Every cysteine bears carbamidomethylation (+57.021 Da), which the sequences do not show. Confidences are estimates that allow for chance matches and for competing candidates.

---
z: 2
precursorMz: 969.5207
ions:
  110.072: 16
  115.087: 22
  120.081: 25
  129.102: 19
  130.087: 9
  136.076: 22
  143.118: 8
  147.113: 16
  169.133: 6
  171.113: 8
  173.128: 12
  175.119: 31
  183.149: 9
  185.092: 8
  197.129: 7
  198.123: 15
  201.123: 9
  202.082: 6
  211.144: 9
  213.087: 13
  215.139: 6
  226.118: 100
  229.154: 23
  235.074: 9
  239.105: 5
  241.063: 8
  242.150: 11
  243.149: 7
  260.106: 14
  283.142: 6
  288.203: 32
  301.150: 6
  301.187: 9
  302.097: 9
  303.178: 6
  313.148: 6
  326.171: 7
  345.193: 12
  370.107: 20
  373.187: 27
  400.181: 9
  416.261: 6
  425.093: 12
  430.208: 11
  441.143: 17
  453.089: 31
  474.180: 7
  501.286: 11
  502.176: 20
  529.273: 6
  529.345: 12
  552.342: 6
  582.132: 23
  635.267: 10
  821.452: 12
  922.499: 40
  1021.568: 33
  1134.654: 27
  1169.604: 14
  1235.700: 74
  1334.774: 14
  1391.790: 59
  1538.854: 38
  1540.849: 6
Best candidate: SSPQFGVTLVTYEILQR (almost certain)
Intensity explained: 42%; Bond coverage: 12 of 16; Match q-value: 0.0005; Neutral mass: 1937.027 Da; Order not fixed by the main ion series: S1-Q4, Y12-E13
Fragment matches: 120.081 [imm F]; 136.076 [imm Y]; 175.119 [y_1]; 303.178 [y_2]; 313.148 [int. SPQ]; 373.187 [int. PQF]; 400.181 [b_4]; 416.261 [y_3]; 430.208 [int. PQFG]; 529.273 [int. PQFGV]; 529.345 [y_4]; 821.452 [y_6]; 922.499 [y_7]; 1021.568 [y_8]; 1134.654 [y_9]; 1235.700 [y_10]; 1334.774 [y_11]; 1391.790 [y_12]; 1538.854 [y_13]

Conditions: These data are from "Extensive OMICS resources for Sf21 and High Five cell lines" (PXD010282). Species listed for the study: Spodoptera frugiperda and Trichoplusia ni. Recorded for this sample: strain: Sf21; material: cells; extract: tryptic peptides, high pH reversed-phase prefractionated; method: MaxQuant Andromeda peak list, HCD FTMS. Proteolysis: trypsin. Note that fragments of known charge are reported as if singly charged.